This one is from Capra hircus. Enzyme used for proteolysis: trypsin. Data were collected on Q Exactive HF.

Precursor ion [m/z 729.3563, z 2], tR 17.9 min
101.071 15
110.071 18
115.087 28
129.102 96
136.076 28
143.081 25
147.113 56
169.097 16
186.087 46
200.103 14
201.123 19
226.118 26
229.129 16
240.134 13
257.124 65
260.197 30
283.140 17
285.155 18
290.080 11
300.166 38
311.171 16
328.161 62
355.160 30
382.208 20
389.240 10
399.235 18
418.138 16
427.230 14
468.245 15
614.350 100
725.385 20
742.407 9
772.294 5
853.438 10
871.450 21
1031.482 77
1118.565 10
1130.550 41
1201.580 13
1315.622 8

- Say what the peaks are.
  imm. Q (101.071) | a2 (115.087) | y1-H2O (129.102) | b2 (143.081) | y1 (147.113) | internal AGG (186.087) | b3 (200.103) | internal QP (226.118) | a4 (229.129) | b4 (257.124) | y2 (260.197) | internal GGAV (285.155) | internal C(cam)E (290.080) | a5 (300.166) | b5 (328.161) | internal EQP (355.160) | y3 (389.240) | a6 (399.235) | internal C(cam)EQ (418.138) | b6 (427.230) | internal PQEI (468.245) | y5 (614.350) | y6-NH3 (725.385) | y6 (742.407) | y7-H2O (853.438) | y7 (871.450) | y8 (1031.482) | y9 (1130.550) | y10 (1201.580) | y12 (1315.622)

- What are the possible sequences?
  {"AAGGAVC(cam)EQPQEIK": "99%"}

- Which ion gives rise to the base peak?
  The ion observed at m/z 614.350 is y5. It represents the last 5 residues (PQEIK), charge 1+.

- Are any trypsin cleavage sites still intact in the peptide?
  No, none.

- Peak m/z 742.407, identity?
  That's y6 at m/z 742.407, in other words the last 6 residues (QPQEIK), charge 1+.